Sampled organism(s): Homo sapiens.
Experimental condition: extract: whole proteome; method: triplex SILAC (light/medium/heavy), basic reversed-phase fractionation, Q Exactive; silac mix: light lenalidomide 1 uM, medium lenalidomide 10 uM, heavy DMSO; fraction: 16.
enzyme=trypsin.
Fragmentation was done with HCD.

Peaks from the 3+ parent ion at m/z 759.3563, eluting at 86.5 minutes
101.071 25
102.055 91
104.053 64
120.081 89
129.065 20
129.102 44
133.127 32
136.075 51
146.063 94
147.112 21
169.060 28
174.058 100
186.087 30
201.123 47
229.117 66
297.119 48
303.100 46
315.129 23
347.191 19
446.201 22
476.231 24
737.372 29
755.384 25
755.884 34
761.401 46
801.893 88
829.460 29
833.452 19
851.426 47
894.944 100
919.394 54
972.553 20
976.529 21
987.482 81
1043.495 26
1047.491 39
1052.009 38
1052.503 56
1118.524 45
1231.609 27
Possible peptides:
1. (+42.01)-MEGQSVEELLAKAEQDEAEK: 0.99
PTMs: acetylation on the N-terminus
Calculated mass: 2275.0526 Da
Error: -2.4 ppm
Backbone bonds with an ion: 13 of 19
Protein match: Ribosome biogenesis regulatory protein homolog (RRS1, Q15050)
Residues: 1-20
Neutral mass: 2275.047 Da
Order not fixed by the main ion series: G3-Q4, E8-L9, A13-D16, A18-E19
Fragment ions:
ion	m/z
b1	174.058
y16^2	894.944
a1	146.063
immonium E	102.055
y14^2	801.893
y18^2	987.482
int(VE)	229.117
immonium M	104.053
y19^2+i	1052.503
y8	919.394
int(EGQ-18)	297.119
y15^2	851.426
int(VE-28)	201.123
b2	303.100
y10	1118.524
y1-18	129.102
y9	1047.491
y19^2	1052.009
int(GQ)	186.087
y13^2	737.372
y11	1231.609
y19-17^2	1043.495
immonium Q	101.071
y4	476.231
int(EGQ)	315.129
y1	147.112
y3	347.191